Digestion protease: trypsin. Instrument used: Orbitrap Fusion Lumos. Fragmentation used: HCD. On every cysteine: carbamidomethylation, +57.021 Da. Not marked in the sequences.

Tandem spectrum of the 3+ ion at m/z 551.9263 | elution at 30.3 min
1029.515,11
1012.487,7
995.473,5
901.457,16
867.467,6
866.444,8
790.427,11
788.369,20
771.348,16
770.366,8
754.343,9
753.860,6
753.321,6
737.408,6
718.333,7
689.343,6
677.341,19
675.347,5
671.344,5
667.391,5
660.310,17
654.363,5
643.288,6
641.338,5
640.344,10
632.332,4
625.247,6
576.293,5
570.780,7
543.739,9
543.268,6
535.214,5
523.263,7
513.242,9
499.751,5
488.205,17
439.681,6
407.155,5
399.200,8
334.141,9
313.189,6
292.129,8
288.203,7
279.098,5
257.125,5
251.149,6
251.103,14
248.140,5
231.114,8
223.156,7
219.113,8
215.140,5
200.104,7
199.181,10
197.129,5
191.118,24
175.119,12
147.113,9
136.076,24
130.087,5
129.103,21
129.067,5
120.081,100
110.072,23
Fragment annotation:
Imm-H: 110.072
Imm-F: 120.081
y1-H2O: 129.103
y1-NH3: 130.087
Imm-Y: 136.076
y1: 147.113
a2: 191.118
y3++: 200.104
b2: 219.113
internal DY-CO: 251.103
y4++: 257.125
internal DY: 279.098
internal YQ: 292.129
b3: 334.141
y3: 399.200
internal DYQ: 407.155
y4: 513.242
internal DYQQ: 535.214
y9-NH3++: 570.780
y5-NH3: 643.288
y5: 660.310
y11++: 718.333
b6: 753.321
y12++: 753.860
b12++: 754.343
y6-H2O: 770.366
y6-NH3: 771.348
y6: 788.369
y7: 901.457
y8-NH3: 1012.487
y8: 1029.515
Possible sequences:
  FADYQQIQFNHDK (almost certain, 99%)
Modifications: none
Molecular formula: C75H104N20O23
Theoretical neutral mass: 1652.7583 Da
Mass error: -0.8 ppm
Explained intensity: 64%
Order taken from the database: Y4-Q5, H11-D12
Likely interfering peptide: GAALITAVACR [z=2] - b2 129.067, y1 175.119, b4 313.189, y5 576.293, y6 677.341, y7 790.427